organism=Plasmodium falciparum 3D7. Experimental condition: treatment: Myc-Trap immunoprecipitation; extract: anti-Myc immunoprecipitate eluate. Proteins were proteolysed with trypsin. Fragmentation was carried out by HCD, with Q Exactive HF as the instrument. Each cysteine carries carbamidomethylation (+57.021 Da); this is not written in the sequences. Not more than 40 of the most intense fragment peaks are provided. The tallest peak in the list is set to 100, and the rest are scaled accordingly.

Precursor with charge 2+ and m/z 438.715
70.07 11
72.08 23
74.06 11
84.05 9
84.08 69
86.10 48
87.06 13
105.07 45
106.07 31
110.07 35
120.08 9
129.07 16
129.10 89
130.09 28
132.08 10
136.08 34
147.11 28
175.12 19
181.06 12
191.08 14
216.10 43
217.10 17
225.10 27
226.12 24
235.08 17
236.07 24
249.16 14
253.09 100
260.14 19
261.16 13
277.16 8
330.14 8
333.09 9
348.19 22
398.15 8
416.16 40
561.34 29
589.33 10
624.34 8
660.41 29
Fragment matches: 147.11 y1 +K, 261.16 y2 +N, 348.19 y3 +S, 624.34 y5 +YL, 253.09 b2 +DH, 416.16 b3 +Y, 129.10 y1-H2O, 130.09 y1-NH3, 235.08 b2-H2O, 398.15 b3-H2O, 225.10 a2, 84.08 imm(K-NH3), 86.10 imm(L/I), 87.06 imm(N), 110.07 imm(H), 136.08 imm(Y)
Best candidate: DHYLSNK
Estimated confidence: 0.98
Calculated monoisotopic mass: 875.4137 Da
Matched intensity: 57%
From protein: Serine/threonine protein kinase VPS15, putative (PF3D7_0823000, Q8IB64)
Location: 123-129
Organism: Plasmodium falciparum
Observed mass: 875.415 Da